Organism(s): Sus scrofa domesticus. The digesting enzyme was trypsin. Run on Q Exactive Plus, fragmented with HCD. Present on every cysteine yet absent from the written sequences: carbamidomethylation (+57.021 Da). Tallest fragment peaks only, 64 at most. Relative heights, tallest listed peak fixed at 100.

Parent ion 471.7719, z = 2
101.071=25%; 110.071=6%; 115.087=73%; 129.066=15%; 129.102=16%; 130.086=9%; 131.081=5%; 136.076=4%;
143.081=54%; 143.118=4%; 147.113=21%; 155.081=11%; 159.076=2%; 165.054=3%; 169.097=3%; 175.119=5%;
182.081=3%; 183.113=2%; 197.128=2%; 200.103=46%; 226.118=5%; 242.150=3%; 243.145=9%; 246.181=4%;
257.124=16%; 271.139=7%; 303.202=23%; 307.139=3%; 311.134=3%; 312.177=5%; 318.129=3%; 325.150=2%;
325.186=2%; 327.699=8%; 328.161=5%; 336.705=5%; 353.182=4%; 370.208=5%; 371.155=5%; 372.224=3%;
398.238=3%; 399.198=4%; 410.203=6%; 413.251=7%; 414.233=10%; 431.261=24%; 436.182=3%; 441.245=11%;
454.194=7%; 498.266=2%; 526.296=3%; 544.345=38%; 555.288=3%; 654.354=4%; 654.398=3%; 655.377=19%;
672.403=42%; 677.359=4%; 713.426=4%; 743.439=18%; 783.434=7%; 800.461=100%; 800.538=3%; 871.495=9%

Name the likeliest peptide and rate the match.
AAGAQIQGVK
Reliability: 99%
Alternative assignments: n/a

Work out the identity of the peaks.
immonium Q (101.071) | a2 (115.087) | internal AG (129.066) | y1-H2O (129.102) | y1-NH3 (130.086) | b2 (143.081) | y1 (147.113) | b3 (200.103) | internal QI (242.150) | a4 (243.145) | y2 (246.181) | internal GAQ (257.124) | b4 (271.139) | y3 (303.202) | internal AGAQ (328.161) | y6++ (336.705) | internal QIQ (370.208) | y7++ (372.224) | internal IQGV (398.238) | b5 (399.198) | y4-H2O (413.251) | y4-NH3 (414.233) | y4 (431.261) | internal AQIQ (441.245) | y5 (544.345) | y6-NH3 (655.377) | y6 (672.403) | y7 (743.439) | y8-NH3 (783.434) | y8 (800.461) | y9 (871.495)

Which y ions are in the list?
y1, y2, y3, y4, y5, y6, y7, y8 and y9.

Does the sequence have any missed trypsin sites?
Count: 0.

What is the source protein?
NAD(P) transhydrogenase, mitochondrial (NNT, A0A8D0XT88), residues 135 to 144; number of other genes with the same peptide: 3.

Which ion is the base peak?
The m/z 800.461 peak is y8, meaning the last 8 residues (GAQIQGVK), charge 1+.